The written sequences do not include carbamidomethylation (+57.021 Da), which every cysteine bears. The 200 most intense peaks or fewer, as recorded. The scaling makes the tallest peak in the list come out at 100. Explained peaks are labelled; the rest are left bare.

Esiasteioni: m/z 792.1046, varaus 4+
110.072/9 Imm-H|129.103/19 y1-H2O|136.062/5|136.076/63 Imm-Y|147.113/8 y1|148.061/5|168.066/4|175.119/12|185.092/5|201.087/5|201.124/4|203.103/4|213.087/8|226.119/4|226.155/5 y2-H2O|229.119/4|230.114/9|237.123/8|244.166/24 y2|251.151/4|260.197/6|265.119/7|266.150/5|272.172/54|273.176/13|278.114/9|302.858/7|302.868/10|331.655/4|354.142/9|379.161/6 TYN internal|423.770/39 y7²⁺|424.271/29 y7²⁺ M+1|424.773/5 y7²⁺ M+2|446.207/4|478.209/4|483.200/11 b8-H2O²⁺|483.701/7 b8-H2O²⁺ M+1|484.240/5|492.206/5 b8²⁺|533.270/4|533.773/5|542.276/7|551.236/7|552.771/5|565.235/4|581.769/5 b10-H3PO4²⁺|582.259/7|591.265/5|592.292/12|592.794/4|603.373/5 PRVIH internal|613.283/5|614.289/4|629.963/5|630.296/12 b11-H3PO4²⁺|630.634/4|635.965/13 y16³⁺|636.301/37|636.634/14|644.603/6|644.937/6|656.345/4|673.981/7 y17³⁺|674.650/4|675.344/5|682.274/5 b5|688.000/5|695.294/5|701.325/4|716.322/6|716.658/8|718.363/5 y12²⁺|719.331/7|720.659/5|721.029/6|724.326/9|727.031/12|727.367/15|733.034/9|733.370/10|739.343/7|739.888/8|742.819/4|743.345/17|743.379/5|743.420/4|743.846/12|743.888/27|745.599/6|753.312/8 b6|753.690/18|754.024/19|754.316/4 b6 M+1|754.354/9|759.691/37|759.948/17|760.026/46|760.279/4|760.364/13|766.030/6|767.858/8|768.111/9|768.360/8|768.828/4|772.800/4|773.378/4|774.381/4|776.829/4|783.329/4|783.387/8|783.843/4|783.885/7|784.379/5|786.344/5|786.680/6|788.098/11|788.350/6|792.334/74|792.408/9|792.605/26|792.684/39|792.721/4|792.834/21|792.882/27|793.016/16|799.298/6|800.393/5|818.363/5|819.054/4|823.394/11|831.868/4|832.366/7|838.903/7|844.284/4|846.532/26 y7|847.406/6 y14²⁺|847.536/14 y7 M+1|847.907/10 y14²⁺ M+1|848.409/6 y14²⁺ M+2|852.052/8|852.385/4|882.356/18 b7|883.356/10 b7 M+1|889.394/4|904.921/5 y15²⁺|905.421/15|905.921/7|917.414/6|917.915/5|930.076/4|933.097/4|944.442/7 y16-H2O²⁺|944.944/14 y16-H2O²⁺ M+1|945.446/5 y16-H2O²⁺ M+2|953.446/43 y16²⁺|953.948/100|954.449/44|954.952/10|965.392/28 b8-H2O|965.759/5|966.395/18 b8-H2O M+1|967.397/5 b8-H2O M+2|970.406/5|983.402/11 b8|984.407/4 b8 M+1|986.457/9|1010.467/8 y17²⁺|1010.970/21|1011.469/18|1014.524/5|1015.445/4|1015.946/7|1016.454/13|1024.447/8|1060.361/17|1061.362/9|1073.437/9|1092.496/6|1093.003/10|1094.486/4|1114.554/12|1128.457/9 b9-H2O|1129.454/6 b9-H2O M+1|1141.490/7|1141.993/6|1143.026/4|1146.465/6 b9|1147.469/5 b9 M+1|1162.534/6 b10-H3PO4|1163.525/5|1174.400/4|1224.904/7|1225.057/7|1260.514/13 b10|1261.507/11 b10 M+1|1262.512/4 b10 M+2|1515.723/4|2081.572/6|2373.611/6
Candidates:
- RVS(ph)VCAETYNPDEEEEDTDPRVIHPK (prob. 90%)
Modified residues: phosphorylation on S3
Formula: C129H202N37O52PS
Precursor error: +4.3 ppm
Matched intensity: 28%
Bond coverage: 12 of 25
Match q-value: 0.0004
Organism: Homo sapiens
Measured neutral mass: 3164.389 Da

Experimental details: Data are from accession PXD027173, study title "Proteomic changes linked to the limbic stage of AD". The biological material was derived from Homo sapiens. Conditions of this sample: material: brain tissue, entorhinal cortex; clinical group: Alzheimer's disease (Braak stage III-IV); extract: Fe(III)-IMAC phosphopeptide enrichment. Digestion: trypsin. Instrument used: Q Exactive HF. Fragmentation used: HCD.